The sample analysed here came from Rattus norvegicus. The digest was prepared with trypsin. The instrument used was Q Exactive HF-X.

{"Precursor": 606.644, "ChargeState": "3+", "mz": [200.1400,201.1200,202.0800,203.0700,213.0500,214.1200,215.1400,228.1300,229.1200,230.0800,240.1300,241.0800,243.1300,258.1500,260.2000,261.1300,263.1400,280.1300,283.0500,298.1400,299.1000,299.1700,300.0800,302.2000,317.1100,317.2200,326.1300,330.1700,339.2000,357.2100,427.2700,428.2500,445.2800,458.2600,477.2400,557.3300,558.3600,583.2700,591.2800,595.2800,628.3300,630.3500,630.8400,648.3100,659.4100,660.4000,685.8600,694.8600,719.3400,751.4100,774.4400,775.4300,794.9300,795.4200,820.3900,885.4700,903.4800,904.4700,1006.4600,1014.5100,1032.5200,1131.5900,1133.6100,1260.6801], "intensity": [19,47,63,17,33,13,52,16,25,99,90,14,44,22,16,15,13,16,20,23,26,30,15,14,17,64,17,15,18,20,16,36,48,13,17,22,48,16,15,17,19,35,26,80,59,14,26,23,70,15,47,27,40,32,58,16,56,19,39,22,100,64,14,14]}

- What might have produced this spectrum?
  NDSLEKVEEDTLQGLK, 99%

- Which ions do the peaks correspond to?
  202.08 a2
213.05 b2-NH3
215.14 int. TL
229.12 int. VE
230.08 b2
260.20 y2
299.10 b3-H2O
299.17 int. LQG
300.08 b3-NH3
317.11 b3
317.22 y3
427.27 y4-H2O
428.25 y4-NH3
445.28 y4
458.26 int. SLEK
558.36 y5
630.35 y11++
659.41 y6
685.86 y12-H2O++
694.86 y12++
751.41 y13++
774.44 y7
794.93 y14++
885.47 y8-H2O
903.48 y8
1014.51 y9-H2O
1032.52 y9
1131.59 y10